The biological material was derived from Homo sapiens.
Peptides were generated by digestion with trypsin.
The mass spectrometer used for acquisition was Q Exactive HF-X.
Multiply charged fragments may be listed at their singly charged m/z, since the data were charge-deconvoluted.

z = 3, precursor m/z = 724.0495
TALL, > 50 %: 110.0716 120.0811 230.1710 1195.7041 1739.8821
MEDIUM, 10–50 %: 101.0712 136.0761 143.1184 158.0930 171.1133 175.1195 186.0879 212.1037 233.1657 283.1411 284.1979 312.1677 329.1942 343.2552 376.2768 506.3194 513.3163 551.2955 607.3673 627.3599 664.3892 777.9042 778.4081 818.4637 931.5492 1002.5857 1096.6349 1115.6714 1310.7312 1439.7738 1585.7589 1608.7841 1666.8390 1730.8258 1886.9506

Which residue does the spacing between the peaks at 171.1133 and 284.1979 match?
The residue mass of leucine or isoleucine (L/I) is 113.0841, which matches the gap of 113.0846.

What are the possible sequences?
IGIFGQDEDVTSK[TMT6plex]AFTGR
Probability: 0.99

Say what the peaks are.
* 120.0811 = imm. F
* 230.1710 = intact tag
* 1195.7041 = y9
* 1739.8821 = y14
* 1439.7738 = y11
* 1096.6349 = y8
* 175.1195 = y1
* 1886.9506 = y15
* 171.1133 = b2
* 143.1184 = a2
* 1310.7312 = y10
* 284.1979 = b3
* 777.9042 = y12^2
* 186.0879 = internal GQ
* 101.0712 = imm. Q
* 158.0930 = y1-NH3
* 551.2955 = y5

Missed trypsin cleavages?
1 (after K13).